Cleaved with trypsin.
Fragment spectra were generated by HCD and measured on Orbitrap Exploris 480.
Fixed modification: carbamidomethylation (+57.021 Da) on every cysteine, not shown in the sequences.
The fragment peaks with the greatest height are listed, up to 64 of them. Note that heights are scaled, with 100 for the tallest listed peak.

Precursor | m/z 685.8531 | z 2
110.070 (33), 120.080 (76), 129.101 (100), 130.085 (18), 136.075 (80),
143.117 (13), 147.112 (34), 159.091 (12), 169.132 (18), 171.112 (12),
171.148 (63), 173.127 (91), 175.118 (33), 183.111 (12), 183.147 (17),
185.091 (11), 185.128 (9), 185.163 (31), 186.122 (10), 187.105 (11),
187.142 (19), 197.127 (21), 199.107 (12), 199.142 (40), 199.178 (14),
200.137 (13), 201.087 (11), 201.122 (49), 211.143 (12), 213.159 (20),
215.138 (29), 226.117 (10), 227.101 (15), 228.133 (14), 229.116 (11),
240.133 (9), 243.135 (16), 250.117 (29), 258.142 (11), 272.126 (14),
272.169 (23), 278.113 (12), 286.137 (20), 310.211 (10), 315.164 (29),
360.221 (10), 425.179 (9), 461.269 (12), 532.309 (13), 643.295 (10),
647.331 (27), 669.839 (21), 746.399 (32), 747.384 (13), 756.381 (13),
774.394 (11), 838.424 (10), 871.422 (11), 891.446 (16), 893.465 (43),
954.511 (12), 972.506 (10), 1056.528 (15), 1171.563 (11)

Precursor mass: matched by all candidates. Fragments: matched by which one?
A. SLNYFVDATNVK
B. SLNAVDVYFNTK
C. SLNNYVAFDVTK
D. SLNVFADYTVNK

A, namely SLNYFVDATNVK. Matches among the b and y ions: 10 for A, 4 for B, 4 for C and 6 for D.

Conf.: very strong, 99%
Marked peaks: 120.080: immonium F; 129.101: y1-H2O; 130.085: y1-NH3; 136.075: immonium Y; 147.112: y1; 173.127: a2; 183.111: b2-H2O; 201.122: b2; 286.137: int(VDA); 315.164: b3; 360.221: y3; 425.179: int(NYF); 461.269: y4; 532.309: y5; 647.331: y6; 746.399: y7; 893.465: y8; 1056.528: y9